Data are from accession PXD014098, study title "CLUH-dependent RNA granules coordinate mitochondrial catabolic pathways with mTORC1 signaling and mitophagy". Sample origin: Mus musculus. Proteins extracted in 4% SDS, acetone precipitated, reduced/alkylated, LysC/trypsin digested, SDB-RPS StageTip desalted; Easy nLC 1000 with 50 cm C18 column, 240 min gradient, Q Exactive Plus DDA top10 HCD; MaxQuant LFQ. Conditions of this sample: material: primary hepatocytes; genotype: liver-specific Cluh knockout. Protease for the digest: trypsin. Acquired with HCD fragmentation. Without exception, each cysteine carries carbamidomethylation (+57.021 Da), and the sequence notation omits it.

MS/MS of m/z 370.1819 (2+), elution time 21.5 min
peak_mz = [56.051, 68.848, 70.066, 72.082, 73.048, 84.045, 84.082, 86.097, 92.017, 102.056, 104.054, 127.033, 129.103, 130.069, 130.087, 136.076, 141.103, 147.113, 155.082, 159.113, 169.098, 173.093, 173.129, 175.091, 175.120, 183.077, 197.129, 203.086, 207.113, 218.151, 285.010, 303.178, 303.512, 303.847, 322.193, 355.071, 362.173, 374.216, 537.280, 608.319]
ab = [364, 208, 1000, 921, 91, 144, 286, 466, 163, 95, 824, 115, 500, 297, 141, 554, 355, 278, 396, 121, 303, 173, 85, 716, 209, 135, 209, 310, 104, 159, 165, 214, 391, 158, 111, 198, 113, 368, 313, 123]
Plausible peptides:
1. MAYAGAR, 98%
Modifications: none; Formula: C31H50N10O9S; Theoretical neutral mass: 738.3483 Da; Precursor error: +1.3 ppm; Matched intensity: 31%; Cleavages seen: 5 of 6; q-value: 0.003; Protein match: Malate dehydrogenase, mitochondrial (Mdh2, P08249); Protein positions: 251-257
Matched peaks: 104.054 [Imm-M]; 136.076 [Imm-Y]; 175.091 [a(2)+]; 175.120 [y(1)+]; 203.086 [b(2)+]; 303.178 [y(3)+]; 374.216 [y(4)+]; 537.280 [y(5)+]; 608.319 [y(6)+]